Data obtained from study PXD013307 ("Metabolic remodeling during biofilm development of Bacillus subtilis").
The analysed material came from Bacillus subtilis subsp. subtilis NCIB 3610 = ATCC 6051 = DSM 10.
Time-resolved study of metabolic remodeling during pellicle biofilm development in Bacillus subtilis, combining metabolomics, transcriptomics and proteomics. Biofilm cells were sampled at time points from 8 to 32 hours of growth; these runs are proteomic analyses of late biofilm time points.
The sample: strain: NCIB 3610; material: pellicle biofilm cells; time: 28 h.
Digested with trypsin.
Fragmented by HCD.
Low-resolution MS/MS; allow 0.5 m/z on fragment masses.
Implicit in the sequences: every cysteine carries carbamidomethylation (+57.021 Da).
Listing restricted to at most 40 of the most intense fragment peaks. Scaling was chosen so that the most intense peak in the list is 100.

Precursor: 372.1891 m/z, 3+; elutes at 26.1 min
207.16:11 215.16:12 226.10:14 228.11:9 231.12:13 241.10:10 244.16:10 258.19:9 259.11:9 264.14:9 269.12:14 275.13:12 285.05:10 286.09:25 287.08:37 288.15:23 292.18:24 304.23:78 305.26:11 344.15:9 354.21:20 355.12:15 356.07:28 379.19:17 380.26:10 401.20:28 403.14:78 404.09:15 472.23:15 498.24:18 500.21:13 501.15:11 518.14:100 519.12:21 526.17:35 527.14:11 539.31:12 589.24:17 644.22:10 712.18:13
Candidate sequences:
  KYSFADVER: 99%
Elemental formula: C50H75N13O16
Calculated monoisotopic mass: 1113.5455 Da
Precursor mass error: -0.0 ppm
Explained intensity: 53%
Bond coverage: 6 of 8
Source protein: HTH-type transcriptional regulator TnrA (tnrA, Q45666)
Protein positions: 50-58
Order not shown by the fragments: K1-Y2, E8-R9
Labelled peaks: 304.23 = y2+ +ER, 403.14 = y3+ +V, 518.14 = y4+ +D, 589.24 = y5+ +A, 292.18 = b2+ +KY, 379.19 = b3+ +S, 526.17 = b4+ +F, 712.18 = b6+ +AD, 275.13 = b2-NH3+, 286.09 = y2-H2O+ or y5-H2O++, 404.09 = y3+ iso1, 519.12 = y4+ iso1, 527.14 = b4+ iso1